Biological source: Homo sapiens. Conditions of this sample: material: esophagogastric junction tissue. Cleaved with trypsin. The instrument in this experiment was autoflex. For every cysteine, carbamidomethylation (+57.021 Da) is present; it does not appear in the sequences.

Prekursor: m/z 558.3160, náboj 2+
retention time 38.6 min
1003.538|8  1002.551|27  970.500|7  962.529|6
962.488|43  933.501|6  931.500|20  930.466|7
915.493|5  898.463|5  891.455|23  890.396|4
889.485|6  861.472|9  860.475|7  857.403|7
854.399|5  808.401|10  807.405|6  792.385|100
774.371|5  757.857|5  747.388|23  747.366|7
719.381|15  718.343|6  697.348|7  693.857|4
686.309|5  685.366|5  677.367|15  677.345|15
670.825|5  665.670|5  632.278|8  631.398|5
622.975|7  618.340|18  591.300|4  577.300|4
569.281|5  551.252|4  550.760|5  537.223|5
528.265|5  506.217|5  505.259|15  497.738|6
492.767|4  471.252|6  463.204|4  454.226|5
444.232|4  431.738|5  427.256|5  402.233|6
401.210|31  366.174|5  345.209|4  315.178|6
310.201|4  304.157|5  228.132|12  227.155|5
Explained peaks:
m/z 492.77: y10-H2O 2+
m/z 505.26: y5
m/z 618.34: y6
m/z 747.39: y7
m/z 860.48: y8
m/z 931.50: y9
m/z 1002.55: y10
Best hit: IAALELGTAEK (firm, 99%)
Modifications: none; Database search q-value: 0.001; Species: Homo sapiens; Observed mass: 1114.617 Da; Peptide ends: one end was not made by the enzyme; Residues whose order the peaks leave open: G7-K11